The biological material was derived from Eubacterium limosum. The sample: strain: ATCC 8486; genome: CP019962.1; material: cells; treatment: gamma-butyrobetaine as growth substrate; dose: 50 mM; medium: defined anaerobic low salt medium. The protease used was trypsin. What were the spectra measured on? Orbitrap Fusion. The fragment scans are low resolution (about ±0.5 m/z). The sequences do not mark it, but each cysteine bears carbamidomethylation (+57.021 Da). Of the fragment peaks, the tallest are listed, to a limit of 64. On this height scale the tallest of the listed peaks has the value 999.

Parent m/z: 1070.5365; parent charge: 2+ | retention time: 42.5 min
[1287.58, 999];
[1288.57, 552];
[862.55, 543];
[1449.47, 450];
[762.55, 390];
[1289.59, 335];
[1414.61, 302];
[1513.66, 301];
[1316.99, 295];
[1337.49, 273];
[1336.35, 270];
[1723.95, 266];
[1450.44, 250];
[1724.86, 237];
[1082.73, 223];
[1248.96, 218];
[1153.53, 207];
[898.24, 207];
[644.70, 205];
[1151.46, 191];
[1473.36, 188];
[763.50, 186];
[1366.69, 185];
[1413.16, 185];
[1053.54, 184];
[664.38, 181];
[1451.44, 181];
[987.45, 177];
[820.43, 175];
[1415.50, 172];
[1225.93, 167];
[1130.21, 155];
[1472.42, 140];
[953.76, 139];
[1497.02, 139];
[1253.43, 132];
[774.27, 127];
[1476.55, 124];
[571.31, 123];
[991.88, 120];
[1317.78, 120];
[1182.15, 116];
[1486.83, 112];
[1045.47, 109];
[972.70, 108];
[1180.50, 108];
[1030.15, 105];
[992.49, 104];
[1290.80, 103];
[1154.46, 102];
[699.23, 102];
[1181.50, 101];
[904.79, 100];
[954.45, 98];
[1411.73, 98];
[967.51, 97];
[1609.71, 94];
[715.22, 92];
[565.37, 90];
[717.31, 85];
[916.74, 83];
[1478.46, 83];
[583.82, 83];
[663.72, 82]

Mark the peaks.
| m/z | ion |
|---|---|
| 565.37 | y5 |
| 664.38 | y6 |
| 774.27 | b7 |
| 820.43 | y8 |
| 862.55 | y16++ |
| 898.24 | y17++ |
| 967.51 | y9 |
| 987.45 | b9 |
| 1082.73 | y10 |
| 1153.53 | y11 |
| 1154.46 | y11 13C |
| 1366.69 | y13 |
| 1476.55 | b14 |
| 1513.66 | y14 |
| 1723.95 | y16 |
| 1724.86 | y16 13C |

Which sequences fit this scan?
DETAPIFNVADFGVVGDVFK (confident, 99%)

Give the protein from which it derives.
Electron transfer flavoprotein subunit alpha (B2M23_01170, A0A0U3GD27), residues 301 to 320.

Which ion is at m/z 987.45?
The peak at m/z 987.45 is assigned to b9, which represents the first 9 residues (DETAPIFNV), charge 1+.

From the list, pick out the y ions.
y5, y6, y8, y9, y10, y11, y13, y14, y16 and y17.

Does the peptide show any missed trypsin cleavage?
The peptide contains none.